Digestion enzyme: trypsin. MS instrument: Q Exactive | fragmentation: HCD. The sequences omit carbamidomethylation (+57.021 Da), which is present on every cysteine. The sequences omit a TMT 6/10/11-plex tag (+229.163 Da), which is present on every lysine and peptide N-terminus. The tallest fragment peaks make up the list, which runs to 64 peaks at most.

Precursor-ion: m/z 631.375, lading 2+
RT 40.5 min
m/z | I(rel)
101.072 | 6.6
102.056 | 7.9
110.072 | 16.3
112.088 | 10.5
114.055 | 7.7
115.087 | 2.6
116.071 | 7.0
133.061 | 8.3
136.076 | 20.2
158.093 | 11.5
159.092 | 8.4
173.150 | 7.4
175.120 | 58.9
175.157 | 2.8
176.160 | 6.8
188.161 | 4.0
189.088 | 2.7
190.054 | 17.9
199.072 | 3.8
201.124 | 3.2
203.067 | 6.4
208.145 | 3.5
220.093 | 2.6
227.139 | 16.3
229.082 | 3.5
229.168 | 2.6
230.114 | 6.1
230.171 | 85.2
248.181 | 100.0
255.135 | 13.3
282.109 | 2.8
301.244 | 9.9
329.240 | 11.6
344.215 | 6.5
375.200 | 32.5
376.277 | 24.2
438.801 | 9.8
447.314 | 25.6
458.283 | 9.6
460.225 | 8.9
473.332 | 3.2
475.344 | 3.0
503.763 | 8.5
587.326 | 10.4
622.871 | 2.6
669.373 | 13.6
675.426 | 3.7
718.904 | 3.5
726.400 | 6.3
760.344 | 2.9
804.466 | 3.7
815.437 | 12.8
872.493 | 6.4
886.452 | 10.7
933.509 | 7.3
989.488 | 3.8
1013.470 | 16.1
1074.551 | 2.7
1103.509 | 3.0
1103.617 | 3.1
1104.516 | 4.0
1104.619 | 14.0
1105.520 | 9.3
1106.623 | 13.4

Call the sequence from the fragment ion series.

Converting the precursor at m/z 631.375 (2+) to neutral mass gives 1260.735 Da.

y ions: C-terminus first, starting mass water plus a proton (19.018):
y1 376.277: +357.259 = K(+229.16)
y2 447.314: +71.037 = A
y4 675.426: +228.112 = a gap that fits D + L/I, or E + V, or M + P (order open)
y5 804.466: +129.040 = E
y6 933.509: +129.043 = E
Whole peptide (MH+) minus the last y ion: 328.23 = V with the terminal +229.16

With a proton (1.007) as the starting point, the b ladder from the N-terminus reads:
b1 329.240: +328.233 = V with the terminal +229.16
b2 458.283: +129.043 = E
b3 587.326: +129.043 = E
b5 815.437: +228.111 = a gap that fits D + L/I, or E + V, or M + P (order open)
Subtract the last b ion from the whole peptide (MH+, less water): 428.30 = a gap that fits A + K(+229.16) (order open)

Sequence with mass gaps: VEE<228.111>AK.

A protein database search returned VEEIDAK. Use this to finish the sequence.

ID weighs 228.111, for the gap of 228.111.
The whole peptide comes to 1260.733 Da, against 1260.735 measured.

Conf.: 90%
Peak annotations: 102.056 -> Imm-E, 230.171 -> intact tag, 301.244 -> a1, 329.240 -> b1, 376.277 -> y1, 447.314 -> y2, 458.283 -> b2, 587.326 -> b3, 675.426 -> y4, 804.466 -> y5, 815.437 -> b5, 933.509 -> y6